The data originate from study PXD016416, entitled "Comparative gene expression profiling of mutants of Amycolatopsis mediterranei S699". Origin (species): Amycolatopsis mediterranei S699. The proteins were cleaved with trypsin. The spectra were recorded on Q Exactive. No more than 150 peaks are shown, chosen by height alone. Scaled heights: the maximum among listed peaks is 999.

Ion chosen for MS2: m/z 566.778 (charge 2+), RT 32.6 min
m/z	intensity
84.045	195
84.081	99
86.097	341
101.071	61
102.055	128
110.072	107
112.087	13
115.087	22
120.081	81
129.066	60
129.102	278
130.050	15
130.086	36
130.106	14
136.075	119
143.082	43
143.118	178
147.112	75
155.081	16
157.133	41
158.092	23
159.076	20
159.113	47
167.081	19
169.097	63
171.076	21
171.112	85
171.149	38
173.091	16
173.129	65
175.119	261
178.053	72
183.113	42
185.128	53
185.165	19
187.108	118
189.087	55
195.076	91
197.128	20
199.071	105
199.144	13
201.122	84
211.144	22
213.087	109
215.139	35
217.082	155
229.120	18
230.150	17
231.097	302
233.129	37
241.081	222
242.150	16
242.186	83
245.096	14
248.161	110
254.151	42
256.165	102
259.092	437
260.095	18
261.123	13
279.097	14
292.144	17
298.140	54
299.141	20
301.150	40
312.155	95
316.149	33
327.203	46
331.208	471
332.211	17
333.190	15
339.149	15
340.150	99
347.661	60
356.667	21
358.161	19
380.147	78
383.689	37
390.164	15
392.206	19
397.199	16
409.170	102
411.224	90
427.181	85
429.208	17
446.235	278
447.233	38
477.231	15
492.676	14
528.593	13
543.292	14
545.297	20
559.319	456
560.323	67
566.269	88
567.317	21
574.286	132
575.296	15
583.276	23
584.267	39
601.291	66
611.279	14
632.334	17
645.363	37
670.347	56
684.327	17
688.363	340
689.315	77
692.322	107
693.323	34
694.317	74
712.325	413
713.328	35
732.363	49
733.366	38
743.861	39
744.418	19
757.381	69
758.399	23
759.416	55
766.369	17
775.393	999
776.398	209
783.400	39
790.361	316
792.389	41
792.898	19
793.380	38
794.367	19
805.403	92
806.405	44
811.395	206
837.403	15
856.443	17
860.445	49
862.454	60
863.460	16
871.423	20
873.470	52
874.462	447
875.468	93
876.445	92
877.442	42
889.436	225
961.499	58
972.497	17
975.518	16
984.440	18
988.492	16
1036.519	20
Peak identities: 175.12 -> y1, 331.21 -> y3, 446.24 -> y4, 559.32 -> y5, 688.36 -> y6, 775.39 -> y7, 874.46 -> y8, 259.09 -> b2, 358.16 -> b3, 158.09 -> y1-NH3, 429.21 -> y4-NH3, 670.35 -> y6-H2O, 757.38 -> y7-H2O, 241.08 -> b2-H2O, 340.15 -> b3-H2O, 427.18 -> b4-H2O, 102.06 -> a1, 231.10 -> a2, 159.11 -> int VS-CO, 169.10 -> int VS-H2O, 187.11 -> int VS, 189.09 -> int SE-CO, 199.07 -> int SE-H2O, 201.12 -> int EV-CO, 217.08 -> int SE, 229.12 -> int EV, 298.14 -> int EVS-H2O, 316.15 -> int EVS, 84.05 -> E-H2O immonium, 86.10 -> L/I immonium, 112.09 -> R-NH3 immonium, 260.10 -> b2 M+1, 299.14 -> int EVS-H2O M+1, 332.21 -> y3 M+1, 447.23 -> y4 M+1, 560.32 -> y5 M+1, 776.40 -> y7 M+1, 875.47 -> y8 M+1
Likeliest peptide: EEVSELDGVR
Chance of being right: 0.99
Alternatives: n/a
Formula: C46H77N13O20
Calculated mass: 1131.5408 Da
Share of listed intensity explained: 51%
Bonds covered: 7 of 9
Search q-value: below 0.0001
From protein: Metal-binding protein (RAM_35390, A0A9R0UC56)
Location: 22-31
Protein's organism: Amycolatopsis mediterranei
Precursor neutral mass: 1131.541 Da
Order not shown by the fragments: G8-V9